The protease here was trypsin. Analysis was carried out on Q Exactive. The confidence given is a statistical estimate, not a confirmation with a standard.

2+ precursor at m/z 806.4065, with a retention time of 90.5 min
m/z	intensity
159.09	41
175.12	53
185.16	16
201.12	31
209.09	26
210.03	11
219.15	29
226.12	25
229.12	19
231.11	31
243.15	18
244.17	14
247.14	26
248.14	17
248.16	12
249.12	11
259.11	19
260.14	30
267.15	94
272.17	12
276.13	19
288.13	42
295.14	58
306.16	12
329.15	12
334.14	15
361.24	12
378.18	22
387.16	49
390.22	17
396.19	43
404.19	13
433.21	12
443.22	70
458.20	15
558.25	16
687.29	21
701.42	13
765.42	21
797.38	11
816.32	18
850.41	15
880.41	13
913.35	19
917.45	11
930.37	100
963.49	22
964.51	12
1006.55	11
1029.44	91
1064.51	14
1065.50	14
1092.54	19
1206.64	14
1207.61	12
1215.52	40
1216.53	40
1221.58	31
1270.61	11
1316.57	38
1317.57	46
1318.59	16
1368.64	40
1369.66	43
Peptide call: NKFEELC[Carbamidomethyl]SSLIDR as its M+1 isotope
Confidence: strong
Modifications: carbamidomethylation on C7
Chemical formula: C68H111N19O24S
Theoretical neutral mass: 1609.7770 Da
Bond coverage: 6 of 12
Residues whose order the peaks leave open: N1-K2, C7-D12
Assigned peaks:
159.09	41	none
175.12	53	y1
185.16	16	none
201.12	31	none
209.09	26	none
210.03	11	none
219.15	29	none
226.12	25	b2-17
229.12	19	none
231.11	31	none
243.15	18	b2
244.17	14	none
247.14	26	none
248.14	17	none
248.16	12	none
249.12	11	none
259.11	19	none
260.14	30	none
267.15	94	none
272.17	12	none
276.13	19	none
288.13	42	none
295.14	58	none
306.16	12	none
329.15	12	none
334.14	15	none
361.24	12	none
378.18	22	none
387.16	49	none
390.22	17	b3
396.19	43	none
404.19	13	none
433.21	12	none
443.22	70	none
458.20	15	none
558.25	16	none
687.29	21	none
701.42	13	none
765.42	21	none
797.38	11	prec-17^2+
816.32	18	none
850.41	15	y7
880.41	13	none
913.35	19	none
917.45	11	none
930.37	100	none
963.49	22	y8
964.51	12	none
1006.55	11	none
1029.44	91	none
1064.51	14	none
1065.50	14	none
1092.54	19	y9
1206.64	14	none
1207.61	12	none
1215.52	40	none
1216.53	40	none
1221.58	31	y10
1270.61	11	none
1316.57	38	none
1317.57	46	none
1318.59	16	none
1368.64	40	y11
1369.66	43	y11 isotope